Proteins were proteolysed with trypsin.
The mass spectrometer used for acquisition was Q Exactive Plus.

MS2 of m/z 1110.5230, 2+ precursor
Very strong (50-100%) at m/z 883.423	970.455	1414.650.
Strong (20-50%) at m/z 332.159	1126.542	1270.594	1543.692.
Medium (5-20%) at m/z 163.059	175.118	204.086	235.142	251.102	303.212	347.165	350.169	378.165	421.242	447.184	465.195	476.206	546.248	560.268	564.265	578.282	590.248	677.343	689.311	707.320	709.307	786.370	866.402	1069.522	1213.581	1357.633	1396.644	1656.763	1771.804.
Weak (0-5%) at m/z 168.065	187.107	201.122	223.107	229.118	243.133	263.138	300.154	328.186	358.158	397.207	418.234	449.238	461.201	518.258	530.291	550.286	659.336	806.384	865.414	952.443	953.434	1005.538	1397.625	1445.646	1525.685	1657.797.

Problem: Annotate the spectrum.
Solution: 175.118 = y1, 347.165 = y3, 476.206 = y4, 590.248 = y5, 689.311 = y6, 786.370 = y7, 883.423 = y8, 970.455 = y9, 1069.522 = y10, 1126.542 = y11, 1213.581 = y12, 1270.594 = y13, 1357.633 = y14, 1414.650 = y15, 1543.692 = y16, 1656.763 = y17, 1771.804 = y18, 187.107 = b2, 350.169 = b3, 449.238 = b4, 564.265 = b5, 677.343 = b6, 806.384 = b7, 865.414 = y8-18, 866.402 = y8-17, 952.443 = y9-18, 953.434 = y9-17, 1396.644 = y15-18, 1397.625 = y15-17, 1525.685 = y16-18, 332.159 = b3-18, 546.248 = b5-18, 659.336 = b6-18, 421.242 = a4, 201.122 = internal-DL-28, 223.107 = internal-SY-28, 229.118 = internal-DL, 235.142 = internal-YV-28, 243.133 = internal-LE, 251.102 = internal-SY, 263.138 = internal-YV, 300.154 = internal-LEG, 328.186 = internal-VDL, 358.158 = internal-DLE, 378.165 = internal-YVD, 465.195 = internal-SYVD

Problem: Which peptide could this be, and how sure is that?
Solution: VSYVDLEGSGSGVSPPVNEGDR (prob. 0.99)

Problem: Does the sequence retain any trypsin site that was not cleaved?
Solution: No site was missed.